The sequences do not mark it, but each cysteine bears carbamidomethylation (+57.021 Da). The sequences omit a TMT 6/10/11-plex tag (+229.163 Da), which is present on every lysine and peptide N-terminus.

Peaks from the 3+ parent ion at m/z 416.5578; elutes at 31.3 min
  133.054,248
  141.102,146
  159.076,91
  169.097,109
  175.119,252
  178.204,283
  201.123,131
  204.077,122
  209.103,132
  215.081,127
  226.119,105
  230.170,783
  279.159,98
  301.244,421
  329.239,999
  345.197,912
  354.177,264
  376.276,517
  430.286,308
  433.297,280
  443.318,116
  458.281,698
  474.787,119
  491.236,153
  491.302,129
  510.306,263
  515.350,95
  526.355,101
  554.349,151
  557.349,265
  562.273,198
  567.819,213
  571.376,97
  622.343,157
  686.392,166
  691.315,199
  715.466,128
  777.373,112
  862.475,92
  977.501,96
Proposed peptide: DIVEAH(+15.99)YR
Confidence in the match: 0.45
Fragment matches:
m/z 345.197: b1
m/z 230.170: cleaved tag
m/z 458.281: b2
m/z 430.286: a2
m/z 557.349: b3
m/z 175.119: y1
m/z 691.315: y5
m/z 562.273: y4
m/z 686.392: b4
m/z 491.236: y3

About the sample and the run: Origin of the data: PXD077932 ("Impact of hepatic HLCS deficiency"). This one is from Mus musculus. Recorded for this sample: run type: fraction series; material: liver; genotype: Hlcs floxed; time: 24 h fasted; tmt mix: eGFP-injected control and iCre-injected Hlcs liver knockout; fraction: 21. Enzyme used for proteolysis: trypsin. The instrument in this experiment was Orbitrap Fusion Lumos; ions were fragmented by HCD.